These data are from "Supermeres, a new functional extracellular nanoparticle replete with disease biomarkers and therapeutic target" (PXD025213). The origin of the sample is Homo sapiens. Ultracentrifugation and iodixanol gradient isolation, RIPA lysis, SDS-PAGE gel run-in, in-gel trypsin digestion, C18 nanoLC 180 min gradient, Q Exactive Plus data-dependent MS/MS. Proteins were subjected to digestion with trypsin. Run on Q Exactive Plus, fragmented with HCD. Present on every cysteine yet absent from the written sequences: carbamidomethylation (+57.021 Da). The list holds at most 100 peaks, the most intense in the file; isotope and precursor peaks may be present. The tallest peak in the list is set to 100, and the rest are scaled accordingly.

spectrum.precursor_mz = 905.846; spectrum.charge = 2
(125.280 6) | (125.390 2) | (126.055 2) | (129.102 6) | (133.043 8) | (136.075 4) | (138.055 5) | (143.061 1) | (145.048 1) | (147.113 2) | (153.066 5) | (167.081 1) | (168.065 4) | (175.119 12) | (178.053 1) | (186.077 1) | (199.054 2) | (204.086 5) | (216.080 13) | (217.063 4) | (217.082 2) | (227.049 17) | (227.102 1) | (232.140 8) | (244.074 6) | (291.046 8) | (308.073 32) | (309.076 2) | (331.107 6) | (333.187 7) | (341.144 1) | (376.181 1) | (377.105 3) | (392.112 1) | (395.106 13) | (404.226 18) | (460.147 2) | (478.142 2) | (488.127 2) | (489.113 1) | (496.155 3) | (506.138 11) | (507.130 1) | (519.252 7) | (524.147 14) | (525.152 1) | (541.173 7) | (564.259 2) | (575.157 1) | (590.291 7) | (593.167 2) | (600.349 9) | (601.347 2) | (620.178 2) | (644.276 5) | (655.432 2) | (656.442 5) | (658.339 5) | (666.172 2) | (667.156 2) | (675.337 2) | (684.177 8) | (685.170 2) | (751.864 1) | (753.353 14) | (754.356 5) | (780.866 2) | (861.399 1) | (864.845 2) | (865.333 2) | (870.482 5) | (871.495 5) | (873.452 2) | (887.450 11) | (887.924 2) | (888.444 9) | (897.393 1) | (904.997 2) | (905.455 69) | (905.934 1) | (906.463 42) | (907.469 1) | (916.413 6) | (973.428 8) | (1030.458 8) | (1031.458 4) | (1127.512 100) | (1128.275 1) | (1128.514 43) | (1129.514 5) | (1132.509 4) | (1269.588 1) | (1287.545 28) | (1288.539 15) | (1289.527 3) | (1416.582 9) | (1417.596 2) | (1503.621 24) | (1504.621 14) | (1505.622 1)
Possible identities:
1. CM[Oxidation]SECPGGYYADATGR - 0.99
Mods: oxidation on M2; Observed mass: 1809.677 Da
Assigned peaks: a1 at 133.043, imm. Y at 136.075, y1 at 175.119, int SE at 217.082, y2 at 232.140, b2-CH4SO at 244.074, b2 at 308.073, b2+i at 309.076, b3-CH4SO at 331.107, y3 at 333.187, b3 at 395.106, y4 at 404.226, b4-CH4SO at 460.147, a4 at 496.155, b4-H2O at 506.138, y5 at 519.252, b4 at 524.147, b4+i at 525.152, y11²⁺ at 564.259, y6 at 590.291, b5-CH4SO at 620.178, y12²⁺ at 644.276, b5-H2O at 666.172, b5 at 684.177, y7 at 753.353, y7+i at 754.356, y8 at 916.413, y9 at 973.428, y10 at 1030.458, y10+i at 1031.458, y11 at 1127.512, y11+i at 1128.514, y11+2i at 1129.514, y12 at 1287.545, y12+i at 1288.539, y13 at 1416.582, y13+i at 1417.596, y14 at 1503.621, y14+i at 1504.621, y14+2i at 1505.622